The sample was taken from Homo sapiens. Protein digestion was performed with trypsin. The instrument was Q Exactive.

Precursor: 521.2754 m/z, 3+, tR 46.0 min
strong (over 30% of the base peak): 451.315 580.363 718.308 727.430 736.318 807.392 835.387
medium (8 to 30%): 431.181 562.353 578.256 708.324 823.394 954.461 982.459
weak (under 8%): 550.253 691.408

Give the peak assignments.
451.315 is y1 +K(+304.21), 580.363 is y2 +E, 727.430 is y3 +F, 431.181 is b3 +RNC(+57.02), 578.256 is b4 +F, 736.318 is b6 +AS, 835.387 is b7 +V, 982.459 is b8 +F, 562.353 is y2-H2O, 718.308 is b6-H2O, 550.253 is a4, 708.324 is a6, 807.392 is a7, 954.461 is a8

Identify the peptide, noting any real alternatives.
RNC(+57.02)FASVFEK(+304.21)
Certainty: 0.99

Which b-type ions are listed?
b3, b4, b6, b7 and b8.

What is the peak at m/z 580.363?
m/z 580.363, ion y2, the last 2 residues (EK), charge 1+.

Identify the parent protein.
Actin-related protein 2/3 complex subunit 2 (ARPC2, O15144), residues 118 to 127.